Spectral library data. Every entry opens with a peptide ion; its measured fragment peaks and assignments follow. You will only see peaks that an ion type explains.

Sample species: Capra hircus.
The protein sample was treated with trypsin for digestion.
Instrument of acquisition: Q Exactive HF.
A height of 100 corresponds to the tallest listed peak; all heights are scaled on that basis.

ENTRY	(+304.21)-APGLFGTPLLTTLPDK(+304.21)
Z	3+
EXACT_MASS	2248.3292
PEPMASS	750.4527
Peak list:
* 183.149 37% [internal PL-CO]
* 211.144 37% [internal PL]
* 268.166 6% [internal PGL]
* 332.201 9% [y3 2+]
* 348.249 4% [a1]
* 376.246 100% [b1]
* 415.234 5% [internal PGLF]
* 425.276 4% [internal TPLL]
* 451.314 57% [y1]
* 472.256 5% [internal PGLFG]
* 530.321 14% [b3]
* 566.344 12% [y2]
* 615.406 9% [a4]
* 643.404 44% [b4]
* 663.394 93% [y3]
* 776.473 9% [y4]
* 790.461 17% [b5]
* 847.487 15% [b6]
* 920.539 7% [a7]
* 930.531 38% [b7-H2O]
* 948.541 34% [b7]
* 978.575 7% [y6]
* 1158.663 15% [b9]
//
Confidence: 99%

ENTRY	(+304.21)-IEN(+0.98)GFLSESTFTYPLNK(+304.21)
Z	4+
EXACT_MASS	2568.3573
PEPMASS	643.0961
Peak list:
* 102.055 19% [imm. E]
* 136.076 100% [imm. Y]
* 171.076 9% [internal ST-H2O]
* 183.113 5% [internal LS-H2O]
* 183.149 34% [internal PL-CO]
* 189.087 15% [internal ST]
* 199.072 7% [internal SE-H2O]
* 201.124 5% [internal LS]
* 211.144 14% [internal PL]
* 217.081 17% [internal SE]
* 221.129 14% [internal TF-CO]
* 231.113 15% [internal TF-H2O]
* 249.123 11% [internal TF]
* 305.210 29% [tag ion]
* 325.188 8% [internal PLN]
* 388.248 22% [y4 2+]
* 390.296 10% [a1]
* 418.293 57% [b1]
* 451.315 36% [y1]
* 547.337 40% [b2]
* 565.357 65% [y2]
* 662.362 35% [b3]
* 678.442 20% [y3]
* 719.383 63% [b4]
* 775.495 59% [y4]
* 838.458 23% [a5]
* 848.444 6% [b5-H2O]
* 866.452 57% [b5]
* 938.563 6% [y5]
* 979.537 20% [b6]
* 1048.554 8% [b7-H2O]
* 1066.572 6% [b7]
* 1195.618 7% [b8]
//
Confidence: 99%

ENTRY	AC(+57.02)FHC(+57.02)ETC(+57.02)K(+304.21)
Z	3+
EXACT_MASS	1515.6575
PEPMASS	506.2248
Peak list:
* 102.055 8% [imm. E]
* 110.071 100% [imm. H]
* 133.043 70% [imm. C(cam)]
* 204.080 18% [a2]
* 232.075 22% [b2]
* 305.209 7% [tag ion]
* 306.177 4% [y2 2+]
* 445.166 37% [internal C(+57.02)FH]
* 451.314 46% [y1]
* 488.208 9% [a4]
* 516.203 13% [b4]
* 611.344 21% [y2]
* 648.238 5% [a5]
* 676.236 8% [b5]
* 712.392 5% [y3]
* 805.272 6% [b6]
* 1001.459 6% [y5]
//
Confidence: 99%